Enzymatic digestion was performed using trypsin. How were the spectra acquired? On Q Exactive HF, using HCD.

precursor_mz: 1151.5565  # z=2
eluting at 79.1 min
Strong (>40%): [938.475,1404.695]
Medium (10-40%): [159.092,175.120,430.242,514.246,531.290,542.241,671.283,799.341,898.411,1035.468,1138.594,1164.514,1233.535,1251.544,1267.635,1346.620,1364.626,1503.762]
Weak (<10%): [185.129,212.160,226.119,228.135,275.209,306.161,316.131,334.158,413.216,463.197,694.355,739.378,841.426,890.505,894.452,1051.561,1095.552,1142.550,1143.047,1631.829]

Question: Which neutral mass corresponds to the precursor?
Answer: 2301.098 Da, obtained as 2 × (m/z − 1.00728).

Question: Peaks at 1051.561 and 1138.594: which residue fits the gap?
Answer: A difference of 87.033 is observed; it matches serine (S), residue mass 87.032.

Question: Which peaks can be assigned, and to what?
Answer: y1 = 175.120, y4 = 430.242, y5 = 531.290, y6 = 694.355, y7 = 841.426, y8 = 938.475, y9 = 1051.561, y10 = 1138.594, y11 = 1267.635, y12 = 1404.695, y13 = 1503.762, y14 = 1631.829, b4 = 542.241, b5 = 671.283, b6 = 799.341, b7 = 898.411, b8 = 1035.468, b9 = 1164.514, b10 = 1251.544, b11 = 1364.626, y4-NH3 = 413.216, b10-H2O = 1233.535, b11-H2O = 1346.620, a4 = 514.246, parent-H2O++ = 1142.550, parent-NH3++ = 1143.047, int. QV = 228.135, int. FW-CO = 306.161, int. WE = 316.131, int. FW = 334.158, int. FWE = 463.197, W immonium = 159.092

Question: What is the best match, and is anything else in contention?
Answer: [Gln->pyro-Glu]-QPFWEQVHESIPFYTPTGR
Reliability: 0.99

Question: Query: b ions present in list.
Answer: b4, b5, b6, b7, b8, b9, b10 and b11.

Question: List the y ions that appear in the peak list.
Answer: y1, y4, y5, y6, y7, y8, y9, y10, y11, y12, y13 and y14.

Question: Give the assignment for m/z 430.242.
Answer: For m/z 430.242, the assignment is y4: the last 4 residues (PTGR), charge 1+.

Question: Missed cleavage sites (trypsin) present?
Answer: Zero.